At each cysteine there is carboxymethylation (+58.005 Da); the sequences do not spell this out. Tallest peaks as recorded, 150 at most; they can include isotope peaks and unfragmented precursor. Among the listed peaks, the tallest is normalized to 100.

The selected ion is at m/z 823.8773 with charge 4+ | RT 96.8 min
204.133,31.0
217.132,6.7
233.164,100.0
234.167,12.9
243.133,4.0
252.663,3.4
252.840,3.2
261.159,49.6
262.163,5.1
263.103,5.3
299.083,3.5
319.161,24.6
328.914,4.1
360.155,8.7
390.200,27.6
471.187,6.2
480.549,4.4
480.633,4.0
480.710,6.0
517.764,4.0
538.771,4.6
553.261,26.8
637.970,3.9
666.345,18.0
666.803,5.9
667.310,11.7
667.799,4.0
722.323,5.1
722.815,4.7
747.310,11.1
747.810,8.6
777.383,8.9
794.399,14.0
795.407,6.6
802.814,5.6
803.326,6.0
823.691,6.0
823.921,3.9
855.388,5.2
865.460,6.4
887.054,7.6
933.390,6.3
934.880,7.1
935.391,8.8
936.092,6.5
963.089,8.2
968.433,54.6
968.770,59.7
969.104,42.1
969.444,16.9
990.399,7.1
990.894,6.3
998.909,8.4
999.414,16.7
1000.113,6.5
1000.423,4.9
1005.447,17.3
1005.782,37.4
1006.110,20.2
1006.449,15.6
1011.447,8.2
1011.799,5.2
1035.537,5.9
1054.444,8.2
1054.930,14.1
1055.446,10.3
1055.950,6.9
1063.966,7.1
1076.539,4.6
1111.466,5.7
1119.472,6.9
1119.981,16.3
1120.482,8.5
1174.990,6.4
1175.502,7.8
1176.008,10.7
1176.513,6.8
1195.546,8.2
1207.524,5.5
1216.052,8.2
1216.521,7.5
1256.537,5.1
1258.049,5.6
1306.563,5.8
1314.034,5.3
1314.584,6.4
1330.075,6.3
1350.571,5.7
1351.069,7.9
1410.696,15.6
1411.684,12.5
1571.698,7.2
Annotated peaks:
204.13	y2
319.16	y3
553.26	y5
666.35	y6
794.40	y7
1035.54	y9
1410.70	y12
1571.70	y13
968.43	y16(2+)
1216.05	y20(2+)
1330.08	y22(2+)
887.05	y22(3+)
936.09	y23(3+)
1011.45	y25(3+)
261.16	b2
390.20	b3
777.38	y7-17
1207.52	y20-17(2+)
933.39	b15-17(2+)
233.16	a2
243.13	internal LE
263.10	internal FD
360.16	internal PFD
234.17	a2 isotope
262.16	b2 isotope
795.41	y7 isotope
Possible sequences:
  FLEPFDIDDHQQVHCPYDQLQIYAN[Deamidated]GK [confident, 98%]
Mods: deamidation on N25
Elemental formula: C148H210N36O48S
Theoretical neutral mass: 3291.4819 Da
Backbone bonds with an ion: 14 of 26
Protein: Complement C1r subcomponent (C1R, P00736)
Location: 236-262
Observed mass: 3291.480 Da
Order not shown by the fragments: F1-L2, D6-I7, D8-Q11, Q12-H14, P16-D18, Q19-L20, Y23-A24, G26-K27

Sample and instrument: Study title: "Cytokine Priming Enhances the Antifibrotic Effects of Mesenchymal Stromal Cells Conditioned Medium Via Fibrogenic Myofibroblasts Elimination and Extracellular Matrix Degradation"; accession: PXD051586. The origin of the sample is Homo sapiens. Protein cleavage by trypsin. Spectra from Orbitrap Fusion.